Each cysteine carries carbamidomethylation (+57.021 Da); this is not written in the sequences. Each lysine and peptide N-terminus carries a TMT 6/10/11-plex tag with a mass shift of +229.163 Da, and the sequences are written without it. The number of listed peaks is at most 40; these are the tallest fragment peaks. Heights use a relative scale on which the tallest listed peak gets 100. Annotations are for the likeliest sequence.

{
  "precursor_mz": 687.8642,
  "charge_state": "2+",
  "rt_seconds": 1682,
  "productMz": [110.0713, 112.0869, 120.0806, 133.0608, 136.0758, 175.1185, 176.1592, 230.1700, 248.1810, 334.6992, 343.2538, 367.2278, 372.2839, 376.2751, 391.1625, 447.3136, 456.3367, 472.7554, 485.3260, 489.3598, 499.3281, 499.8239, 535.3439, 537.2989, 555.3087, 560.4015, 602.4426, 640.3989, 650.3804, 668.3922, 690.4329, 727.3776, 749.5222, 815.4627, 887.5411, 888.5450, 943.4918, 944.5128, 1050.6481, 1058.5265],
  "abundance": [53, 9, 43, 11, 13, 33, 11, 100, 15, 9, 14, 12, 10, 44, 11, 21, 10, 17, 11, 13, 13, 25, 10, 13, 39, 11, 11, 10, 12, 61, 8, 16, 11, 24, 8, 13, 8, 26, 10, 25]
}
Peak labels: 110.0713 is imm(H) | 120.0806 is imm(F) | 133.0608 is y1 | 230.1700 is tag ion | 367.2278 is b1 | 391.1625 is int. FEN | 472.7554 is b6^2 | 537.2989 is b3-18 | 555.3087 is b3 | 640.3989 is a4 | 650.3804 is b4-18 | 668.3922 is b4 | 815.4627 is b5 | 944.5128 is b6
Peptide call: HSTIFENLAN
Match confidence: 99%
Calculated mass: 1373.7142 Da
Mass error: -0.3 ppm
Measured neutral mass: 1373.714 Da
Peptide ends: one end was not made by the enzyme

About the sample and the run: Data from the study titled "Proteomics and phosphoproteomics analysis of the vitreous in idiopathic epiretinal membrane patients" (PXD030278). Sample organism: Homo sapiens. Sample details: material: vitreous humor. The protease here was trypsin. The instrument in this experiment was Orbitrap Exploris 480; ions were fragmented by HCD.